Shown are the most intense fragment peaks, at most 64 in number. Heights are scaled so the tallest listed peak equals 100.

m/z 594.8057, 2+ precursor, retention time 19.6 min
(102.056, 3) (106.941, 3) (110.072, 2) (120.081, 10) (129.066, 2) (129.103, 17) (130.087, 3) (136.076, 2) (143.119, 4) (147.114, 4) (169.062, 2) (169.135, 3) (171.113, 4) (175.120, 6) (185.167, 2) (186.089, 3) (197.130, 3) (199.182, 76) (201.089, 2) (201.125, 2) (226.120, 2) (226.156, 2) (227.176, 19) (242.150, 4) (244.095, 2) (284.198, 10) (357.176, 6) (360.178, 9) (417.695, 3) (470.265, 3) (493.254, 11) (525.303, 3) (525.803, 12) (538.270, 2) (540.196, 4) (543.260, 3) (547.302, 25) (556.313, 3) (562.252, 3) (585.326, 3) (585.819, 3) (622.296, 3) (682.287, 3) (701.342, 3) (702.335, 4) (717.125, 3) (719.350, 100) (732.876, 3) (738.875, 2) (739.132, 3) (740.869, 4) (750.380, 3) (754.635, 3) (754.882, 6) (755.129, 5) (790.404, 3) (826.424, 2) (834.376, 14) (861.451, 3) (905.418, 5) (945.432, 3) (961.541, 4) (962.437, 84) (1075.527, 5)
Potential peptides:
* LIGADPEGFNR (confidence 0.99)
Mods: none | Molecular formula: C52H81N15O17 | Mass error: +2.8 ppm | Intensity explained: 70% | Bond coverage: 8 of 10 | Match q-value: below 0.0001 | Source protein: CO dehydrogenase/acetyl-CoA synthase delta subunit (DEACI_1301, A0A8S0Y3A1) | Observed mass: 1187.597 Da | Residues whose order the peaks leave open: G8-N10
Peaks accounted for: 102.056 immonium E, 120.081 immonium F, 129.066 GA internal, 143.119 IG-CO internal, 171.113 IG internal, 175.120 y1, 199.182 a2, 227.176 b2, 242.150 IGA internal, 244.095 GAD internal, 284.198 b3, 357.176 IGAD internal, 360.178 y6++, 417.695 y7++, 470.265 b5, 493.254 y4, 538.270 y10++, 622.296 y5, 701.342 y6-H2O, 719.350 y6, 834.376 y7, 905.418 y8, 962.437 y9, 1075.527 y10

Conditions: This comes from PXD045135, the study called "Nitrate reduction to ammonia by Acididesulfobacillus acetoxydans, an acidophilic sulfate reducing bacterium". Sample source (organism): Acididesulfobacillus acetoxydans. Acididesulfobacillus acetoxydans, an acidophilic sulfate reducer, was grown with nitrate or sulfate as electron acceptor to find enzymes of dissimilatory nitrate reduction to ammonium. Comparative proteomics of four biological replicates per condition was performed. The sample: strain: DSM 29876; material: cells; medium: anoxic basal medium with glycerol and yeast extract; time: mid-exponential phase; treatment: sulfate as electron acceptor (20 mM sulfate). Digestion enzyme: trypsin. Spectra were acquired by HCD fragmentation; the instrument was Orbitrap Exploris 480.